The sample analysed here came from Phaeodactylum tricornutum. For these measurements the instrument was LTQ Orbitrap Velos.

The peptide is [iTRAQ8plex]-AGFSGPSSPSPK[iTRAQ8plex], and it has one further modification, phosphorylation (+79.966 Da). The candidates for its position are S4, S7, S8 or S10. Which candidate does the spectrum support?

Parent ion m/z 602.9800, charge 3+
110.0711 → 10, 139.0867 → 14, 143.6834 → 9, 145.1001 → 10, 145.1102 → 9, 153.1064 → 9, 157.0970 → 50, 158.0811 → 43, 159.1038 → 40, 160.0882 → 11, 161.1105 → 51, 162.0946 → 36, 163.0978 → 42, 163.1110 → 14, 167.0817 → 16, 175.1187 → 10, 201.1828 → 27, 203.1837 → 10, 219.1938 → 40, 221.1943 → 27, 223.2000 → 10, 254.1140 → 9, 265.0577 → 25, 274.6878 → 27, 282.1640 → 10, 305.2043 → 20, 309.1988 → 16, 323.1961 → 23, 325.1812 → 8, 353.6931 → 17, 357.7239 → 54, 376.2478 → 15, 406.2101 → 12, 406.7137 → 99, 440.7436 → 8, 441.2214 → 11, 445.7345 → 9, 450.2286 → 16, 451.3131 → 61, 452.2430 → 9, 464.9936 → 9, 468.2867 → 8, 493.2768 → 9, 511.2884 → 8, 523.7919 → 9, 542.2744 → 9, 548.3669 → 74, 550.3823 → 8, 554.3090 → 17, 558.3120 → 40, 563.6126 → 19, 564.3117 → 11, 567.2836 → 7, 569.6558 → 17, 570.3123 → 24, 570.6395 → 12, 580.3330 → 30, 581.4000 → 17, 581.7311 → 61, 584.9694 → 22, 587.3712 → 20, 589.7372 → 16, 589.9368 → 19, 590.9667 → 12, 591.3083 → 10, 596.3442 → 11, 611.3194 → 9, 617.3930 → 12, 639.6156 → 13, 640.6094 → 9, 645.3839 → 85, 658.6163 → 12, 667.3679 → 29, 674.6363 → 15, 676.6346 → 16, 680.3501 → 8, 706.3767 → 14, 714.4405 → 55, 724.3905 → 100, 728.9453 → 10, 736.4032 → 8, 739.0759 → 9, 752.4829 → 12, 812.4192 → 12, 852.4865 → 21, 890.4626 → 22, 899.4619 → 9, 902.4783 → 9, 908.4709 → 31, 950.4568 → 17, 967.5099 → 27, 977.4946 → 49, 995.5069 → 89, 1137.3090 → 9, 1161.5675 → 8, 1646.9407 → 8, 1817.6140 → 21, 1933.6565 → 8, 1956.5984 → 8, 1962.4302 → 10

Localization to S10 is in line with y4 2+ at 406.7137, y4 at 812.4192 and b8 at 995.5069; localization to S8 is not. Checked against y4 2+ at 406.7137, b7 at 908.4709 and b8 at 995.5069: S10 fits, no fit for S7. Ion evidence (y4 2+ at 406.7137, b5 at 724.3905 and b8 at 995.5069) fits S10, not S4. With the modification at S10, the peptide reads [iTRAQ8plex]-AGFSGPSSPS[Phospho]PK[iTRAQ8plex].

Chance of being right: 0.99
Identified fragments:
| m/z | ion |
|---|---|
| 451.3131 | y1 |
| 548.3669 | y2 |
| 274.6878 | y2 2+ |
| 812.4192 | y4 |
| 406.7137 | y4 2+ |
| 899.4619 | y5 |
| 450.2286 | y5 2+ |
| 542.2744 | y7 2+ |
| 376.2478 | b1 |
| 580.3330 | b3 |
| 667.3679 | b4 |
| 724.3905 | b5 |
| 908.4709 | b7 |
| 995.5069 | b8 |
| 617.3930 | y3-H3PO4 |
| 309.1988 | y3-H3PO4 2+ |
| 714.4405 | y4-H3PO4 |
| 357.7239 | y4-H3PO4 2+ |
| 441.2214 | y5-H2O 2+ |
| 493.2768 | y7-H3PO4 2+ |
| 706.3767 | b5-H2O |
| 890.4626 | b7-H2O |
| 977.4946 | b8-H2O |
| 1161.5675 | b10-H3PO4 |
| 967.5099 | a8 |
| 570.3123 | parent-H3PO4 3+ |
| 570.6395 | parent-H3PO4 3+ isotope |